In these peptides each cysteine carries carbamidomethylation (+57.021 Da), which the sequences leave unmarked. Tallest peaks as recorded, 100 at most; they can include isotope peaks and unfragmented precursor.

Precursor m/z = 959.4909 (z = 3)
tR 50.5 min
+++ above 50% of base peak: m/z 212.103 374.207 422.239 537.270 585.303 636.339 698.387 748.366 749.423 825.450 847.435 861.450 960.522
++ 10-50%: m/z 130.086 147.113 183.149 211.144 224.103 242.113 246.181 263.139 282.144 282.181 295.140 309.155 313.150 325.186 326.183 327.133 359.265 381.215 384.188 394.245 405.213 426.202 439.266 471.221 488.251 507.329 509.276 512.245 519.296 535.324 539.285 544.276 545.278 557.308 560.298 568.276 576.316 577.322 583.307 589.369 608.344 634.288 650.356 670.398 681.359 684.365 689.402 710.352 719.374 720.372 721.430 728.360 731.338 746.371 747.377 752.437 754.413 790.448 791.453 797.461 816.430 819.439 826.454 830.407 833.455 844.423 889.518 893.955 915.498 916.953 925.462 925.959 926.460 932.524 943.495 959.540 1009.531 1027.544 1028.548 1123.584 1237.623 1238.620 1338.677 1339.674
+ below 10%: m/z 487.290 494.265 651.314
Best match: TTPPSVYPLAPGSAAQTNSM[+15.9949]VTLGCLVK - very high
Chemical formula: C125H206N32O41S2
Calculated monoisotopic mass: 2875.4460 Da
Precursor error: +1.7 ppm
Residues whose order the peaks leave open: T1-V6, P8-A10, P11-Q16, S19-M20
Fragment annotation: y1 at 147.113 | y2 at 246.181 | y3 at 359.265 | y4 at 519.296 | y5 at 576.316 | y6 at 689.402 | y7 at 790.448 | y8 at 889.518 | y10 at 1123.584 | y11 at 1237.623 | y12 at 1338.677 | y18(2+) at 925.462 | b6 at 583.307 | b7 at 746.371 | b10 at 1027.544 | y1-NH3 at 130.086 | y18-NH3(2+) at 916.953 | b3-H2O at 282.144 | b7-H2O at 728.360 | b10-H2O at 1009.531 | y5 M+1 at 577.322 | b7 M+1 at 747.377 | y7 M+1 at 791.453 | y18(2+) M+1 at 925.959 | y18(2+) M+2 at 926.460 | b10 M+1 at 1028.548 | y11 M+1 at 1238.620 | y12 M+1 at 1339.674

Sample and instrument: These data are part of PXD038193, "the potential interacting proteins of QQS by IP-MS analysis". The sample was taken from Arabidopsis thaliana. Recorded for this sample: material: anthers; time: flower stage 12-15; genotype: QQS overexpression (35S:QQS-GFP); extract: anti-GFP immunoprecipitation. The proteins had been digested by trypsin. The measurements used LTQ as the mass spectrometer and HCD for fragmentation.